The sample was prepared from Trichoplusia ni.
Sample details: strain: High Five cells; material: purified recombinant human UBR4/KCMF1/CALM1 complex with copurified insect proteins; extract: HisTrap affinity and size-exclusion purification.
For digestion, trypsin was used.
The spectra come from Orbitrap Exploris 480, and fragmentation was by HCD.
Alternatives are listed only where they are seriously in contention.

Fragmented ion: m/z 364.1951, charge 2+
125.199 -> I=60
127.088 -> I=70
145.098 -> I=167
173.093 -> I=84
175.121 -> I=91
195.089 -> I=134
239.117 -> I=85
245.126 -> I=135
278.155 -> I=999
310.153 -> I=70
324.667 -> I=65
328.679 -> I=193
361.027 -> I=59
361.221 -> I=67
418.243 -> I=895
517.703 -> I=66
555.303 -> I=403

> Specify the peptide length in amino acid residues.
7 residues long.

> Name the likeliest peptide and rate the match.
* ATHGVSR - 0.99

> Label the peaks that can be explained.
[(175.121, "y1"), (361.221, "y3"), (418.243, "y4"), (555.303, "y5"), (278.155, "y5^2"), (328.679, "y6^2"), (173.093, "b2"), (310.153, "b3"), (245.126, "y2-17"), (145.098, "a2"), (195.089, "int HG"), (239.117, "int TH")]